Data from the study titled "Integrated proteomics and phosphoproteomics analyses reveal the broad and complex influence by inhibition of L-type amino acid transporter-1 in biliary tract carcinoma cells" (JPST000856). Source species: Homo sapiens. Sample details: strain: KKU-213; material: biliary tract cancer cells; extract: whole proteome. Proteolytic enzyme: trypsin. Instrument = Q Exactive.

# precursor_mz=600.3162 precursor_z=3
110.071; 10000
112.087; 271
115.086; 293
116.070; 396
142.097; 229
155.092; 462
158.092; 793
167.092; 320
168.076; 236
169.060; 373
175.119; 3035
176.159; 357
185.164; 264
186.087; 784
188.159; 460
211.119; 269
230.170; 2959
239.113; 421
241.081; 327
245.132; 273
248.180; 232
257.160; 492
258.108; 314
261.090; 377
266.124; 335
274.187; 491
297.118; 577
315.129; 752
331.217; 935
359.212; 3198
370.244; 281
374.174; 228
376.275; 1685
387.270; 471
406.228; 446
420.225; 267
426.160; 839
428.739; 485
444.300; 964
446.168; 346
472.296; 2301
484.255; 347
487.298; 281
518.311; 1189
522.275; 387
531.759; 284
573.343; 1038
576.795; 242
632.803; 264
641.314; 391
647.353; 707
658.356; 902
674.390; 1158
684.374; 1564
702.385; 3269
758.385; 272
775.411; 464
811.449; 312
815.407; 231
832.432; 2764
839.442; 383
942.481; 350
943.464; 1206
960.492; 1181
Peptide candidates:
1. (+229.16)-EIETHQGQEMLVR (98%)
Mods: a TMT 6/10/11-plex tag on the N-terminus
Molecular formula: C73[13C]4H128N21[15N]O25S
Calculated mass: 1797.9246 Da
Mass error: +1.2 ppm
Bond coverage: 11 of 12
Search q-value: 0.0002
From protein: Serine protease FAM111A (FAM111A, Q96PZ2)
Position in protein: 117-129
Observed mass: 1797.927 Da
Order not fixed by the main ion series: E3-T4
Ions assigned:
- imm H, 110.071
- imm R-NH3, 112.087
- y1-NH3, 158.092
- y1, 175.119
- internal QG, 186.087
- internal TH-CO, 211.119
- whole tag, 230.170
- internal TH, 239.113
- internal ML, 245.132
- y2-NH3, 257.160
- internal QE, 258.108
- internal EM, 261.090
- internal HQ, 266.124
- y2, 274.187
- internal GQE-H2O, 297.118
- internal GQE, 315.129
- a1, 331.217
- b1, 359.212
- y3-NH3, 370.244
- internal EML, 374.174
- y3, 387.270
- b5++, 420.225
- a2, 444.300
- internal GQEM, 446.168
- b2, 472.296
- b6++, 484.255
- y4, 518.311
- a3, 573.343
- b8++, 576.795
- b9-NH3++, 632.803
- b9++, 641.314
- y5, 647.353
- a4, 674.390
- b4-H2O, 684.374
- b4, 702.385
- y6-NH3, 758.385
- y6, 775.411
- a5, 811.449
- y7-NH3, 815.407
- y7, 832.432
- b5, 839.442
- y8-H2O, 942.481
- y8-NH3, 943.464
- y8, 960.492